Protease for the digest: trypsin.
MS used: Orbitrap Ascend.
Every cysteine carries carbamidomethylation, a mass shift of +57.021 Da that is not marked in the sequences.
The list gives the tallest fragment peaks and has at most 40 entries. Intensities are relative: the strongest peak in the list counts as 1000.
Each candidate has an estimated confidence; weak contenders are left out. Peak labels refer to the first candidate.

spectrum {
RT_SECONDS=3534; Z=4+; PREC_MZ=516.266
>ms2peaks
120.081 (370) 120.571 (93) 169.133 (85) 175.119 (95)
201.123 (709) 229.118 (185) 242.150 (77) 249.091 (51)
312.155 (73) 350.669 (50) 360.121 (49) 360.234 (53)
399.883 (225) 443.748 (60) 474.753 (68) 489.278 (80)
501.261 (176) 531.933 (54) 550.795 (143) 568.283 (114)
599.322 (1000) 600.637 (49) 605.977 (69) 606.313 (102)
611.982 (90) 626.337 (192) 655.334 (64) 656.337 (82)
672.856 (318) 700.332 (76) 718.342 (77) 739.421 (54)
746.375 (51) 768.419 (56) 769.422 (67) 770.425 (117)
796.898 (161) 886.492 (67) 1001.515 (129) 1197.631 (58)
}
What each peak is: y1 = 175.119, y3 = 360.234, y4 = 489.278, y5 = 626.337, y6 = 739.421, y7 = 886.492, y7++ = 443.748, y8 = 1001.515, y8++ = 501.261, y9++ = 550.795, y10 = 1197.631, y10++ = 599.322, y10+++ = 399.883, y11++ = 672.856, y12++ = 746.375, y13++ = 796.898, y15+++ = 611.982, b2 = 229.118, b6 = 718.342, b6-H2O = 700.332, a2 = 201.123, int. LQ = 242.150, int. TM[+15.9949] = 249.091, int. PVD = 312.155, immonium F = 120.081
Top candidate: DLLQTM[+15.9949]FPVDFIHEGKR (99%)
Modifications: oxidation on M6; Formula: C93H144N24O27S; Backbone bonds with an ion: 13 of 16; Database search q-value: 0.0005; Neutral mass: 2061.035 Da; Residues the ladder does not order: D1-L2, L3-Q4, G15-K16